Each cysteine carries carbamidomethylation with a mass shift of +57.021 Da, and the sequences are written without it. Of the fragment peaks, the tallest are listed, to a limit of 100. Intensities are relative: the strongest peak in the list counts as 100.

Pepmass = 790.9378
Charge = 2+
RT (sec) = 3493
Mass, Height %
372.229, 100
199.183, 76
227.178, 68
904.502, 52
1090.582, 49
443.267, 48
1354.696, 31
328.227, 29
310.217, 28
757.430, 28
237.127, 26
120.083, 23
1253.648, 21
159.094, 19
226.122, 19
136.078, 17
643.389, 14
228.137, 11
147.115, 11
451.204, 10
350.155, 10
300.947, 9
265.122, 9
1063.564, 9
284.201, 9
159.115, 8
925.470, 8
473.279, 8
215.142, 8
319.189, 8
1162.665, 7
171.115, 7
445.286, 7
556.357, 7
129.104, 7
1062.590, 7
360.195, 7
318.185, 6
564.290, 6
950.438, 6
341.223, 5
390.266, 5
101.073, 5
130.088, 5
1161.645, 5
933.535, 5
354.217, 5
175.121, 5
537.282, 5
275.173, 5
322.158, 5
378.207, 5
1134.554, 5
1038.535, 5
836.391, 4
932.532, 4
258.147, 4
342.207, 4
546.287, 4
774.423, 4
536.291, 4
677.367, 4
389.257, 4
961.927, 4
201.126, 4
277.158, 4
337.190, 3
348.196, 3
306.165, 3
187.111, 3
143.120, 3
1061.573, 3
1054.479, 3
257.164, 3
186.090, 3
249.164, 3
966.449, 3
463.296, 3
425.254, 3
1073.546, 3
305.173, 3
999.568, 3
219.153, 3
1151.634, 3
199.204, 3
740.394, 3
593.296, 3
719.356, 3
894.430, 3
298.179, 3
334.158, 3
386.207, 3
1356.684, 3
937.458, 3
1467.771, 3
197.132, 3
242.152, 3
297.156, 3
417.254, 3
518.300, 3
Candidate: ILTYWFNSIAPQK
ID confidence: 99%
Modified residues: none
Calculated mass: 1579.8399 Da
Error: +13.4 ppm
Cleavages seen: 12 of 12
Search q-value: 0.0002
Source protein: Replication initiator protein A (RAK27_18580, A0AAW9K7L9)
Protein's organism: Carnobacterium maltaromaticum
Stretches of unproven order: none
Ion assignments:
| m/z | ion |
|---|---|
| 101.073 | imm(Q) |
| 120.083 | imm(F) |
| 129.104 | y1-H2O |
| 130.088 | y1-NH3 |
| 136.078 | imm(Y) |
| 147.115 | y1 |
| 159.094 | imm(W) |
| 197.132 | int LT-H2O |
| 199.183 | a2 |
| 201.126 | int SI |
| 215.142 | int LT |
| 226.122 | int PQ |
| 227.178 | b2 |
| 237.127 | int TY-CO |
| 257.164 | y2-H2O |
| 258.147 | y2-NH3 |
| 265.122 | int TY |
| 275.173 | y2 |
| 306.165 | int WF-CO |
| 310.217 | b3-H2O |
| 322.158 | int YW-CO |
| 328.227 | b3 |
| 334.158 | int WF |
| 350.155 | int YW |
| 354.217 | y3-H2O |
| 360.195 | int LTY-H2O |
| 372.229 | y3 |
| 378.207 | int LTY |
| 386.207 | int NSIA |
| 425.254 | y4-H2O |
| 443.267 | y4 |
| 451.204 | int TYW |
| 473.279 | b4-H2O |
| 537.282 | y9-NH3 2+ |
| 556.357 | y5 |
| 564.290 | int LTYW |
| 643.389 | y6 |
| 757.430 | y7 |
| 904.502 | y8 |
| 1073.546 | y9-NH3 |
| 1090.582 | y9 |
| 1253.648 | y10 |
| 1354.696 | y11 |
| 1467.771 | y12 |

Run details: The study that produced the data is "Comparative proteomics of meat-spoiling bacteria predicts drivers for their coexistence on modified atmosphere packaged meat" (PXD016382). Enzymatic digestion was performed using trypsin. Mass spectrometer: Q Exactive HF-X. Fragmentation method: HCD.